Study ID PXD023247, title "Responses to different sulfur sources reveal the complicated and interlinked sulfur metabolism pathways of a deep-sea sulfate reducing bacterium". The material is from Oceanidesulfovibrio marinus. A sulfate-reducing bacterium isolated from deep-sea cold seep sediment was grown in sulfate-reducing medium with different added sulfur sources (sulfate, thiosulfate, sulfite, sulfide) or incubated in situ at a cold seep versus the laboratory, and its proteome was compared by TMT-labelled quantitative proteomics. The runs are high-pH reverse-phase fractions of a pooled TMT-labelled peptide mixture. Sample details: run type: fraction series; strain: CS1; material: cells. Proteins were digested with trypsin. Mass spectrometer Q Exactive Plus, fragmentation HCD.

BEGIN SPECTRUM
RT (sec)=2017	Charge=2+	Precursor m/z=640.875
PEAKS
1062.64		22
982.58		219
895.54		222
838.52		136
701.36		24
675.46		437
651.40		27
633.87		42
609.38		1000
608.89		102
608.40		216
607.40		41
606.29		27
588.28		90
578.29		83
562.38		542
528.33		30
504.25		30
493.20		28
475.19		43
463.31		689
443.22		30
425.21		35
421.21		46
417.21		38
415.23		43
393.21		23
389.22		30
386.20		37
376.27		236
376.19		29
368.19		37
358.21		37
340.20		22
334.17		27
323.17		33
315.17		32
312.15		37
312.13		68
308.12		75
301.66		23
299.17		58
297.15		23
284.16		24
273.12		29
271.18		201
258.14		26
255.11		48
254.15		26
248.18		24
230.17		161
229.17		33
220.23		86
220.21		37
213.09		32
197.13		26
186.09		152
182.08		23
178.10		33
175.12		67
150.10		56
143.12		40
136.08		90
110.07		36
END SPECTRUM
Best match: AGGLSGYLVSK[TMT6plex], almost certain
Formula: C55[13C]4H98N13[15N]O17
Calculated monoisotopic mass: 1279.7339 Da
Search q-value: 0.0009
Organism: Oceanidesulfovibrio marinus
Labelled peaks: 376.27 (y_1 +K[TMT6plex]), 463.31 (y_2 +S), 562.38 (y_3 +V), 675.46 (y_4 +L), 838.52 (y_5 +Y), 895.54 (y_6 +G), 982.58 (y_7 +S), 186.09 (b_3 +AGG), 299.17 (b_4 +L), 386.20 (b_5 +S), 443.22 (b_6 +G), 606.29 (b_7 +Y), 368.19 (b_5-H2O), 425.21 (b_6-H2O), 588.28 (b_7-H2O), 701.36 (b_8-H2O), 271.18 (a_4), 358.21 (a_5), 415.23 (a_6), 578.29 (a_7), 258.14 (int(GLS)), 308.12 (int(SGY)), 315.17 (int(GGLS)), 334.17 (int(GYL)), 421.21 (int(LSGY)), 136.08 (imm. Y), 230.17 (tag ion)